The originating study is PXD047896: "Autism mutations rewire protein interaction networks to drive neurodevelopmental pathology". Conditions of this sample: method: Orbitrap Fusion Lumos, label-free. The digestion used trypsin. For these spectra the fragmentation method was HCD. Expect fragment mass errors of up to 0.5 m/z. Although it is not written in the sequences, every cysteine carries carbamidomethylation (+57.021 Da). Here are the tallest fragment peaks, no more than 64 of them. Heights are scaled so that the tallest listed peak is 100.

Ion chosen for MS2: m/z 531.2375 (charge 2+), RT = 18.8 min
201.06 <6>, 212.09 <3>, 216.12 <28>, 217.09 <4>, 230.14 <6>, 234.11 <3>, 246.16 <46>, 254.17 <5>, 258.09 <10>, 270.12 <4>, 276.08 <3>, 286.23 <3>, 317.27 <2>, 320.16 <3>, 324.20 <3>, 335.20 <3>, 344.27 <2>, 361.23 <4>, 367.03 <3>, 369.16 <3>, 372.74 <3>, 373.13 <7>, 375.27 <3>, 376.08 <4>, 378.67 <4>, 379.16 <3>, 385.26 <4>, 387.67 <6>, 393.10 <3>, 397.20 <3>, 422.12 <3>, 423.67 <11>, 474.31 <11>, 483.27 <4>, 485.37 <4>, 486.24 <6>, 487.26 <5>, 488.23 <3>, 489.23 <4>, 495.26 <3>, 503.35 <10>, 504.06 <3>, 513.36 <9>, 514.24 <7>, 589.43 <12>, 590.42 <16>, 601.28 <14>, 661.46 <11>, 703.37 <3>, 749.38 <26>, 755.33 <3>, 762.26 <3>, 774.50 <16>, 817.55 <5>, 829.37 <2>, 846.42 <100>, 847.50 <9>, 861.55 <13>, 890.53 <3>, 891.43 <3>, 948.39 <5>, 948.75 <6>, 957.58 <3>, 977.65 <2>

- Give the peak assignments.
  846.42 y7, 246.16 y2, 216.12 b2, 749.38 y6, 589.43 y5, 423.67 y7^2+, 474.31 y4, 847.50 y7 isotope, 361.23 y3, 344.27 y3-NH3, 829.37 y7-NH3

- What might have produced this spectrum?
  SQPCDLDAR (prob. 0.99)